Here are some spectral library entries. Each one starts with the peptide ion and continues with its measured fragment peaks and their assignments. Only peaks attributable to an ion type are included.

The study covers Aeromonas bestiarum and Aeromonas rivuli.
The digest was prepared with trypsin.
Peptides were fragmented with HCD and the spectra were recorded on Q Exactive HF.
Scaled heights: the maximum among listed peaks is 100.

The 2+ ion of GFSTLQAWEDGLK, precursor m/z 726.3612
BEGIN PEAKS
120.081: I = 100 immonium F
177.102: I = 70 a2
317.218: I = 27 y3
205.097: I = 26 b2
147.113: I = 20 y1
130.086: I = 16 y1-NH3
159.092: I = 15 immonium W
129.103: I = 14 y1-H2O
171.076: I = 13 internal ST-H2O
818.405: I = 13 y7
187.144: I = 11 internal TL-CO
274.118: I = 10 b3-H2O
747.369: I = 10 y6
432.246: I = 9 y4
561.291: I = 7 y5
929.438: I = 7 y8-NH3
242.150: I = 6 internal LQ
375.165: I = 6 b4-H2O
292.129: I = 5 b3
215.140: I = 5 internal TL
316.129: I = 4 internal WE
189.087: I = 4 internal ST
197.128: I = 4 internal TL-H2O
187.087: I = 4 b2-H2O
946.461: I = 3 y8
258.123: I = 3 internal AW
END PEAKS
Conf.: 0.99

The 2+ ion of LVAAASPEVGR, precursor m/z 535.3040
BEGIN PEAKS
185.165: I = 100 a2
213.160: I = 47 b2
857.446: I = 24 y9
284.197: I = 14 b3
557.305: I = 13 y5
143.082: I = 13 internal AA
331.210: I = 10 y3
644.337: I = 9 y6
786.414: I = 8 y8
715.372: I = 8 y7
175.119: I = 7 y1
159.075: I = 5 internal AS
227.103: I = 5 internal PE
214.118: I = 5 internal AAA
143.118: I = 3 internal VA-CO
171.113: I = 3 internal VA
END PEAKS
Conf.: 0.99